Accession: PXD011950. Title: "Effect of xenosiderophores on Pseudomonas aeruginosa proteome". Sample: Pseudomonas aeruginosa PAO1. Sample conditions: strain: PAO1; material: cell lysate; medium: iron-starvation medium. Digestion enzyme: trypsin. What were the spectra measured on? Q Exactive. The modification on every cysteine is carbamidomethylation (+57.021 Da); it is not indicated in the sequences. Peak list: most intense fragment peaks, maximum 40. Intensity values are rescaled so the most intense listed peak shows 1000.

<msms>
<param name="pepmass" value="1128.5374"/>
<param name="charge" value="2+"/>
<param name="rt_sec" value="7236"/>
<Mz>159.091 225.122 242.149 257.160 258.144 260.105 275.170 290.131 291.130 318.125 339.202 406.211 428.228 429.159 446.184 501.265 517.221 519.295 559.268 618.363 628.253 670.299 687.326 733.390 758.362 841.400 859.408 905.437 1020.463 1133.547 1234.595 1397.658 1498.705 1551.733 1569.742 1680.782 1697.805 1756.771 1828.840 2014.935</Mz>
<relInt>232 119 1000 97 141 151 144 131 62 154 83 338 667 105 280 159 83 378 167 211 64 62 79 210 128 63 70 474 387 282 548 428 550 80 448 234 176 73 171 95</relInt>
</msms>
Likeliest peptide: LQWMQATYTLDGDDVLMQK
Reliability: 0.99
PTMs: none | Elemental formula: C99H154N24O32S2 | Calculated mass: 2255.0602 Da | Mass error: +0.0 ppm | Matched intensity: 94% | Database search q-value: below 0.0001 | Protein: PvdL (pvdL, Q9I157) | Position in protein: 1299-1317 | Taxon: Pseudomonas aeruginosa
Peaks accounted for: 275.17 (y2 +QK); 406.21 (y3 +M); 519.30 (y4 +L); 618.36 (y5 +V); 733.39 (y6 +D); 905.44 (y8 +GD); 1020.46 (y9 +D); 1133.55 (y10 +L); 1234.60 (y11 +T); 1397.66 (y12 +Y); 1498.71 (y13 +T); 1569.74 (y14 +A); 1697.81 (y15 +Q); 1828.84 (y16 +M); 2014.94 (y17 +W); 242.15 (b2 +LQ); 428.23 (b3 +W); 559.27 (b4 +M); 687.33 (b5 +Q); 758.36 (b6 +A); 859.41 (b7 +T); 257.16 (y2-H2O); 258.14 (y2-NH3); 1551.73 (y14-H2O); 1680.78 (y15-NH3); 225.12 (b2-NH3); 670.30 (b5-NH3); 841.40 (b7-H2O); 260.11 (int. MQ); 290.13 (int. WM-CO); 318.13 (int. WM); 446.18 (int. QWM); 517.22 (int. WMQA); 159.09 (immonium W)